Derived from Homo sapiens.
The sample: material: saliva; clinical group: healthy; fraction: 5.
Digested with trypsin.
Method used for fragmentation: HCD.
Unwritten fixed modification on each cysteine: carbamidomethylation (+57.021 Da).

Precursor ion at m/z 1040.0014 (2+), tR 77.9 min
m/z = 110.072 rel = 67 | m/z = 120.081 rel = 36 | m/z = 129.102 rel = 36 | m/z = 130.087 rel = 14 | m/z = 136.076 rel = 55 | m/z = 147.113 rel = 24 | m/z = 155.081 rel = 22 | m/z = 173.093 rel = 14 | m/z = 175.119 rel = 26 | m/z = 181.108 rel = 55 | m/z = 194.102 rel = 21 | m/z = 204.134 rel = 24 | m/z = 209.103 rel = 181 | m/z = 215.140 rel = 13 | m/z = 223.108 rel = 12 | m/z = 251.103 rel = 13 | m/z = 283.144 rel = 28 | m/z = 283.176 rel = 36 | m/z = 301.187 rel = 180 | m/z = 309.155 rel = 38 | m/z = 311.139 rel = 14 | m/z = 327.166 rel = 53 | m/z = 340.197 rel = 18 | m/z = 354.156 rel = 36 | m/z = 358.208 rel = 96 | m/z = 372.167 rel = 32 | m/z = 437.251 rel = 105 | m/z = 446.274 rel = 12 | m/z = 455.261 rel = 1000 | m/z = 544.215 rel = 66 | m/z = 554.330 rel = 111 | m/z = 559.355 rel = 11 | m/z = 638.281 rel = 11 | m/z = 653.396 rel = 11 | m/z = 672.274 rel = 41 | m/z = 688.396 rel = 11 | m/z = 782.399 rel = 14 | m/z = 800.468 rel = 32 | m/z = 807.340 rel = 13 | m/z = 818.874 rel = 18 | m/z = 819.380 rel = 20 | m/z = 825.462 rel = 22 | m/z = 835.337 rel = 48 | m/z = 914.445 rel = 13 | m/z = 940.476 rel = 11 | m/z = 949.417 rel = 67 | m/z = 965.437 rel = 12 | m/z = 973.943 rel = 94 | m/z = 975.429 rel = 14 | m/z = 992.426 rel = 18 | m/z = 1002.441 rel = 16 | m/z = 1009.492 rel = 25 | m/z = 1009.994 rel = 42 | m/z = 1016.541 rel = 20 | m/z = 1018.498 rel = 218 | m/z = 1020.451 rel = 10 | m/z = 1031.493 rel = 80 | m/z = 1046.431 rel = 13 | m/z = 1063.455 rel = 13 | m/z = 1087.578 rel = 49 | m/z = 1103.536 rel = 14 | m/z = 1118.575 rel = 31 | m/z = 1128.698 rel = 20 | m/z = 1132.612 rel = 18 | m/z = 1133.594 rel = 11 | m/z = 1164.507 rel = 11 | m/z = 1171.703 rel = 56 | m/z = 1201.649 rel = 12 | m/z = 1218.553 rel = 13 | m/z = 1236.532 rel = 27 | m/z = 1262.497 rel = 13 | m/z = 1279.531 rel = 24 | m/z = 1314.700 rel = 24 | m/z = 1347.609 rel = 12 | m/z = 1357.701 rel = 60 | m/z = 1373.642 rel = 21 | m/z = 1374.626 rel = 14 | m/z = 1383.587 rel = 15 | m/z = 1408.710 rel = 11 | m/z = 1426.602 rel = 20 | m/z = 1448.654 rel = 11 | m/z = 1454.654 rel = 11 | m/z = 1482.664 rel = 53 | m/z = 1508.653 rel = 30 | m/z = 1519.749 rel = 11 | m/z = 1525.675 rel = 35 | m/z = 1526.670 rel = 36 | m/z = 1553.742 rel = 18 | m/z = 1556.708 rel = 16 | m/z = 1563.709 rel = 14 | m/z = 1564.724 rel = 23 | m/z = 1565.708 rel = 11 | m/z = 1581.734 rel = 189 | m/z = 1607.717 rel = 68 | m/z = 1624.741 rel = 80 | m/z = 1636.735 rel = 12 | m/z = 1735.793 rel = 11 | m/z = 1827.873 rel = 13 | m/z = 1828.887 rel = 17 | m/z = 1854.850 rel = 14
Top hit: HAYGDQYR(cit)ATDFVVPGPGK
Probability: 95%
Could also be: none
Mods: citrullination on R8
Calculated mass: 2077.9858 Da
Mass error: +1.2 ppm
Protein match: Isocitrate dehydrogenase [NADP] cytoplasmic (IDH1, O75874)
Observed mass: 2077.988 Da
Peak annotations: H immonium (110.072); F immonium (120.081); y1-18 (129.102); y1-17 (130.087); Y immonium (136.076); y1 (147.113); int PG (155.081); int AT (173.093); a2 (181.108); y2 (204.134); b2 (209.103); y3-18 (283.176); y3 (301.187); int PGPG (309.155); y4-18 (340.197); b3-18 (354.156); y4 (358.208); b3 (372.167); y5 (455.261); b5 (544.215); y6 (554.330); y7 (653.396); b6 (672.274); y8 (800.468); a7 (807.340); b7 (835.337); b8 (992.426); y10 (1016.541); parent-17^2 (1031.493); b9-17 (1046.431); b9 (1063.455); y11 (1087.578); b10 (1164.507); b11-17 (1262.497); b11 (1279.531); b12 (1426.602); b13-17 (1508.653); b13 (1525.675); b13 M+1 (1526.670); b14-17 (1607.717); b14 (1624.741)